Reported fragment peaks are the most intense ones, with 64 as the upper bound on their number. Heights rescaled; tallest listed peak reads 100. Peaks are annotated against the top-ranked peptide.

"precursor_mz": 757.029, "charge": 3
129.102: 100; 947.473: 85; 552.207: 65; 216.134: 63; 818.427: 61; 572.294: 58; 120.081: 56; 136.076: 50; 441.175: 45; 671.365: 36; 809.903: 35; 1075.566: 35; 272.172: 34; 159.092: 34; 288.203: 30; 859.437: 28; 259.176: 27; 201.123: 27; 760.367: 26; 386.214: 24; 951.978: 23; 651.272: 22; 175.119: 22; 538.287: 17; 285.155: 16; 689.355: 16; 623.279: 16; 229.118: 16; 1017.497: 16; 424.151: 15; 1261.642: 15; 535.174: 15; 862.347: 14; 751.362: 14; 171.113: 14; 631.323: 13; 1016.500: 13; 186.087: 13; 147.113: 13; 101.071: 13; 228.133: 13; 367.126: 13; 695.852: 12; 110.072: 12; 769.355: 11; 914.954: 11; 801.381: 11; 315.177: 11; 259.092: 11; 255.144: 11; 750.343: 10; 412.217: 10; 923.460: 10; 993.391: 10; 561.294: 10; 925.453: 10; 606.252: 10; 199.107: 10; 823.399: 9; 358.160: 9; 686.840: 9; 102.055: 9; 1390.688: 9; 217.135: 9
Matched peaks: 101.071 Imm-Q | 102.055 Imm-E | 120.081 Imm-F | 159.092 Imm-W | 175.119 y1 | 186.087 int. GQ | 199.107 b2-NH3 | 201.123 int. VE-CO | 216.134 b2 | 228.133 int. QV | 229.118 int. VE | 255.144 y2-NH3 | 259.092 int. EE | 272.172 y2 | 285.155 int. GQV | 358.160 int. VEE | 367.126 b3 | 386.214 y3 | 424.151 b4 | 538.287 y8^2 | 552.207 b5 | 572.294 y4 | 623.279 a6 | 631.323 y9^2 | 651.272 b6 | 671.365 y5 | 686.840 y10-H2O^2 | 695.852 y10^2 | 750.343 b7 | 760.367 y11^2 | 801.381 y12-NH3^2 | 809.903 y12^2 | 818.427 y6 | 859.437 y13^2 | 914.954 y14-NH3^2 | 923.460 y14^2 | 947.473 y7 | 951.978 y15^2 | 1075.566 y8 | 1261.642 y9 | 1390.688 y10
Leading candidate: KSC[Trioxidation]GQVVEEWKEFVWNPR - 0.90
PTMs: trioxidation on C3
Formula: C101H149N27O31S
Calculated monoisotopic mass: 2268.0634 Da
Intensity explained: 68%
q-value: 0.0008
Protein: Sodium/potassium-transporting ATPase subunit beta-2 (Atp1b2, P14231)
Location: 8-25
Measured neutral mass: 2268.065 Da

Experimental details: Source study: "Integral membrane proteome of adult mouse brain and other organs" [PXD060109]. Species of origin: Mus musculus. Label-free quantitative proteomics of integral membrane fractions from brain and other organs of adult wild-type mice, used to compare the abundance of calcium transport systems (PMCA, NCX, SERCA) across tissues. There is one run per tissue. Sample details: genotype: wild type; material: forebrain; extract: integral membrane fraction (carbonate-extracted); time: adult. Peptides were generated by digestion with trypsin.